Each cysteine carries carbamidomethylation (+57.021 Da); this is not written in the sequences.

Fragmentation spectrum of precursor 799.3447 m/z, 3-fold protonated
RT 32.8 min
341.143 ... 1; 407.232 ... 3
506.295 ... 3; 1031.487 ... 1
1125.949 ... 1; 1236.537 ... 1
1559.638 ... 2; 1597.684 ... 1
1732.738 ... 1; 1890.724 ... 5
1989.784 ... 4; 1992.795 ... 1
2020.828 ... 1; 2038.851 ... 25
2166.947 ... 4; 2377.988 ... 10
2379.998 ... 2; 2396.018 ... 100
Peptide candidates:
1. NDKPDFECMVEGHTDDVPYK 0.90
Elemental formula: C102H150N26O37S2 | Error: +1.1 ppm | Bonds covered: 6 of 19 | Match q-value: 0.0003 | Species: Flavobacterium johnsoniae | Precursor neutral mass: 2395.012 Da
Labelled peaks: 407.232 (y3), 506.295 (y4), 1031.487 (y9), 2038.851 (y17), 2166.947 (y18), 1559.638 (b13), 1890.724 (b16), 1989.784 (b17), 2020.828 (y17-H2O), 341.143 (b3-NH3), 2396.018 (parent)

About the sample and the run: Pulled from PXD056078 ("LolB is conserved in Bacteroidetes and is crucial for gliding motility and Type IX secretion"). Sample source (organism): Flavobacterium johnsoniae. Digestion enzyme: trypsin. Acquisition instrument: timsTOF Pro.